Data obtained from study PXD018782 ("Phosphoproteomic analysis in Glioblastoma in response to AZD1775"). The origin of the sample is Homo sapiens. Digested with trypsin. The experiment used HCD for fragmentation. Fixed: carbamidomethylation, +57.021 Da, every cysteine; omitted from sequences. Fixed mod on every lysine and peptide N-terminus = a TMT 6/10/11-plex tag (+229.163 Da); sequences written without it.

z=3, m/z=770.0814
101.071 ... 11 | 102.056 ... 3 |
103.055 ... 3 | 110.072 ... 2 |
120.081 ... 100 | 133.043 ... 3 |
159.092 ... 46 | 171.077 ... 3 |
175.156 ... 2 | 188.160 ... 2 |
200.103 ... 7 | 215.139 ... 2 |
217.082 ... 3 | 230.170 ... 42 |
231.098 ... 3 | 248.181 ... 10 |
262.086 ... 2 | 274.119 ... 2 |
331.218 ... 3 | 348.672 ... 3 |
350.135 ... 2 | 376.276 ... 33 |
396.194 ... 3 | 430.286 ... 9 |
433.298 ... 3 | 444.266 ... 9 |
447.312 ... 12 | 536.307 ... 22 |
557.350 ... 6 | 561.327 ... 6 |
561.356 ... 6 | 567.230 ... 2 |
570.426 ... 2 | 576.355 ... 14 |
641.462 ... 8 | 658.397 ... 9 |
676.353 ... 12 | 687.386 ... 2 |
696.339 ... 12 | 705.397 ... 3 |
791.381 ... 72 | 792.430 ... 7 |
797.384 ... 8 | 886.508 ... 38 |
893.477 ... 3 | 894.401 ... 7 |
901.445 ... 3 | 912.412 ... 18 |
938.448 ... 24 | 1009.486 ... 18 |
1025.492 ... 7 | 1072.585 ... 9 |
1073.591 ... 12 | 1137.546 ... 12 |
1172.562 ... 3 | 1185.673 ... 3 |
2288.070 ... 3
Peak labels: 102.056 [E immonium]; 159.092 [W immonium]; 230.170 [tag ion]; 376.276 [y1]; 430.286 [y2-NH3]; 444.266 [b2]; 447.312 [y2]; 557.350 [b3]; 576.355 [y3]; 658.397 [b4]; 687.386 [y4-H2O]; 705.397 [y4]; 792.430 [y5]; 886.508 [b6]; 893.477 [y6]; 1072.585 [b7]; 1185.673 [b8]
Ranking:
1. VDLTLDWLTETSEEAK, 0.99
Mods: only the fixed ones
Error: -1.2 ppm
Explained intensity: 37%
Cleavages seen: 12 of 15
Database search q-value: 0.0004
Order not shown by the fragments: V1-D2, L5-D6, T9-E10